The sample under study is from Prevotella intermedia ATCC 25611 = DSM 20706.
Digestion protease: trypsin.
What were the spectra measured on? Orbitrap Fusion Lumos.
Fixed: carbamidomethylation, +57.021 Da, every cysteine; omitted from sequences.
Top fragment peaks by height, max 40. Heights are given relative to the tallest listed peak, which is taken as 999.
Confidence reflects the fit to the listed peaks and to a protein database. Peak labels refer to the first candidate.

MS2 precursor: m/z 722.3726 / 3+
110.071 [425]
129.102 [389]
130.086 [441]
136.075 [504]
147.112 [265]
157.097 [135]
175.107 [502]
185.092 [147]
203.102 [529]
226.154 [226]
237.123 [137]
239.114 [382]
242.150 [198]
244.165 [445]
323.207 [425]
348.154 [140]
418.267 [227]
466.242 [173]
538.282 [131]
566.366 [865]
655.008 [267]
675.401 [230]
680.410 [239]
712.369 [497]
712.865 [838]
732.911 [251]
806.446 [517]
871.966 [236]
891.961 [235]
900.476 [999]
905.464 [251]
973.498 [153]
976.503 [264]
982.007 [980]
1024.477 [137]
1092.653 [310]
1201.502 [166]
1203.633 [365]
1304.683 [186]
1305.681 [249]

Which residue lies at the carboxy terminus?
It is lysine (K).

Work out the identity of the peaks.
147.11 y(1) +K, 244.17 y(2) +P, 566.37 y(5) +PPK, 680.41 y(6) +N, 1092.65 y(10), 675.40 y(12) 2+ +EK, 732.91 y(13) 2+ +D, 806.45 y(14) 2+ +F, 871.97 y(15) 2+ +M, 900.48 y(16) 2+ +G, 982.01 y(17) 2+ +Y, 655.01 y(17) 3+, 203.10 b(2) +TT, 129.10 y(1)-H2O, 130.09 y(1)-NH3, 226.15 y(2)-H2O, 891.96 y(16)-NH3 2+, 973.50 y(17)-NH3 2+, 185.09 b(2)-H2O, 348.15 b(3)-H2O, 175.11 a(2), 323.21 internal-PPK, 136.08 imm(Y)

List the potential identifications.
TTYGMFDEKGNLKNPPKPK (confidence 99%)